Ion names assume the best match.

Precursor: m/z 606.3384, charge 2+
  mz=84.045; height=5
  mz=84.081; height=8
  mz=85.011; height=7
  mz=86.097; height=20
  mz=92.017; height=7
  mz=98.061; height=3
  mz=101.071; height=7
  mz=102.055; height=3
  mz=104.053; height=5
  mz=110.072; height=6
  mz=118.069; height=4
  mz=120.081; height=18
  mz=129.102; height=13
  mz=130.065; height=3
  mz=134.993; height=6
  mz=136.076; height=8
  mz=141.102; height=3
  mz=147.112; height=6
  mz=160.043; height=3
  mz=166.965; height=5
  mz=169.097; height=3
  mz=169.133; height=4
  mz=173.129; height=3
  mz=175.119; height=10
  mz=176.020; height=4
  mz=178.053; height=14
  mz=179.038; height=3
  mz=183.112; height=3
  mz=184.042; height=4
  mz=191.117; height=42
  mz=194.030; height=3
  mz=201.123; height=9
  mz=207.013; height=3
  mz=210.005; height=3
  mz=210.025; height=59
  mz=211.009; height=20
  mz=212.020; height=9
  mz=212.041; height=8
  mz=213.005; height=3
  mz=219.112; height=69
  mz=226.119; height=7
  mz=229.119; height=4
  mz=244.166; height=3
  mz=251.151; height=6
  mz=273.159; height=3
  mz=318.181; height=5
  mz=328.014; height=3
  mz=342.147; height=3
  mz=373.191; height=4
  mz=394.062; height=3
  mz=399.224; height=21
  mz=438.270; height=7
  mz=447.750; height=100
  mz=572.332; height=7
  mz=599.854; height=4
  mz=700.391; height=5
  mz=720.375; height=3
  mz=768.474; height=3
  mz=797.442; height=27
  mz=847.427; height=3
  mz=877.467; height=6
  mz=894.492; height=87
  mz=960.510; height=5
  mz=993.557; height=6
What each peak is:
175.119 → y1 +R
572.332 → y4 +HFI
700.391 → y5 +Q
797.442 → y6 +P
399.224 → y6++
894.492 → y7 +P
447.750 → y7++
993.557 → y8 +V
219.112 → b2 +AF
318.181 → b3 +V
877.467 → y7-NH3
191.117 → a2
226.119 → internal PQ
84.045 → imm Q-NH3
86.097 → imm L/I
101.071 → imm Q
110.072 → imm H
120.081 → imm F
Interpretation: AFVPPQHFIR - confident
Mods: none
Monoisotopic mass: 1210.6611 Da
Explained intensity: 60%
Neutral mass: 1210.662 Da
Order taken from the database: A1-F2, H7-I9

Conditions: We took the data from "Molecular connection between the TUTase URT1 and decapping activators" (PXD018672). The sample comes from Arabidopsis thaliana. Digested with trypsin.